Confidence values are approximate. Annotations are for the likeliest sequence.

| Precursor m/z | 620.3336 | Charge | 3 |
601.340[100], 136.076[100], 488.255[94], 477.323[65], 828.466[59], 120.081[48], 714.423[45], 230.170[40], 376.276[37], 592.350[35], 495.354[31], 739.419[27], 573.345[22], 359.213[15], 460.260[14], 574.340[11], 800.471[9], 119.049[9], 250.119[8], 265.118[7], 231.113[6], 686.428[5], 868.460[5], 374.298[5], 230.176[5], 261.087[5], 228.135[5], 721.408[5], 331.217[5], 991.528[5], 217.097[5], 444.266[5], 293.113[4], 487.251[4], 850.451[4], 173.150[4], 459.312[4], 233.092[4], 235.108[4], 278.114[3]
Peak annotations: y1+ 376.276, y2+ 477.323, y3+ 592.350, y4+ 739.419, y5+ 868.460, b1+ 359.213, b2+ 488.255, b3+ 601.340, b4+ 714.423, b5+ 828.466, b6+ 991.528, y2-H2O+ 459.312, y3-H2O+ 574.340, y4-H2O+ 721.408, y5-H2O+ 850.451, a1+ 331.217, a2+ 460.260, a3+ 573.345, a4+ 686.428, a5+ 800.471, IN internal 228.135, NY-CO internal 250.119, YE-CO internal 265.118, NY internal 278.114, YE internal 293.113, imm(F) 120.081, imm(Y) 136.076, intact tag 230.170
Proposed sequence: (tmt)-EEIINYEFDTK(tmt)
Est. probability: 0.99
Other possibilities: none close
Modifications: a TMT 6/10/11-plex tag on the N-terminus and a TMT 6/10/11-plex tag on K11
Molecular formula: C79[13C]8H133N15[15N]2O27
Theoretical neutral mass: 1857.9766 Da
Bond coverage: 10 of 10
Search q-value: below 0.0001
Protein's organism: Homo sapiens
Neutral mass: 1857.979 Da
Residues the ladder does not order: none

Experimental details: Taxonomy: Homo sapiens. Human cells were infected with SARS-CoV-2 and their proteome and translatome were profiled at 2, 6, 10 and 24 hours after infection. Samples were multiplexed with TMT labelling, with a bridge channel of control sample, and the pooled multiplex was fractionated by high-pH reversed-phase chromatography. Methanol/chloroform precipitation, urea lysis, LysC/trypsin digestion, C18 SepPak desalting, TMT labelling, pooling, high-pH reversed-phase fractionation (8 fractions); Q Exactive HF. Sample conditions: run type: fraction series; material: cells; fraction: 3. Enzyme: trypsin. MS2 spectra: HCD, acquired on Q Exactive HF.